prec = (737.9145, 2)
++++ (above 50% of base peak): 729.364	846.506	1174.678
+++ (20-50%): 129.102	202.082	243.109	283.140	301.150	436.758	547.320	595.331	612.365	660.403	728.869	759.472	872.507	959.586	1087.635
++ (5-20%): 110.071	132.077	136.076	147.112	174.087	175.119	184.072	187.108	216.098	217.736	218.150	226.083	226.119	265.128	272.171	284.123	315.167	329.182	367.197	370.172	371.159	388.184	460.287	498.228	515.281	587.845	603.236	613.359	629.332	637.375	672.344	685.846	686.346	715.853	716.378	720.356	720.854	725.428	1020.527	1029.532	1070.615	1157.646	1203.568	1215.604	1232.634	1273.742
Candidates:
1. NSVSQISVLSGGKAK [99%]
PTMs: none
Theoretical neutral mass: 1473.8151 Da
Backbone bonds with an ion: 11 of 14
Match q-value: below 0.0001
Species: Mus musculus
Measured neutral mass: 1473.814 Da
Order not fixed by the main ion series: N1-S2, G11-K13
Fragment assignments:
147.112: y1
218.150: y2
460.287: y5
547.320: y6
660.403: y7
759.472: y8
846.506: y9
959.586: y10
1087.635: y11
1174.678: y12
587.845: y12^2+
1273.742: y13
637.375: y13^2+
202.082: b2
301.150: b3
388.184: b4
629.332: b6
129.102: y1-H2O
1070.615: y11-NH3
1157.646: y12-NH3
184.072: b2-H2O
283.140: b3-H2O
284.123: b3-NH3
370.172: b4-H2O
371.159: b4-NH3
498.228: b5-H2O
174.087: a2
187.108: SV internal
216.098: SQ internal
315.167: VSQ internal
329.182: SQI internal
Likely co-fragmented peptide: NQGTSDFLPSRPR (2+, m/z 737.87): y1 175.119, b2 243.109, y2 272.171, b6 603.236, y7 872.507, b11 1203.568, y11 1232.634

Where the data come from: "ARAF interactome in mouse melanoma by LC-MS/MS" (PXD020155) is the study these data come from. The sample under study is from Mus musculus. Experimental condition: strain: NRAS-mutated mouse melanoma cells; material: cultured melanoma cells; medium: HAM F-12 with 10% fetal bovine serum; extract: anti-ARAF immunoprecipitation, on-bead tryptic digest. Peptides were generated by digestion with trypsin. MS2 spectra: HCD, acquired on Q Exactive HF-X.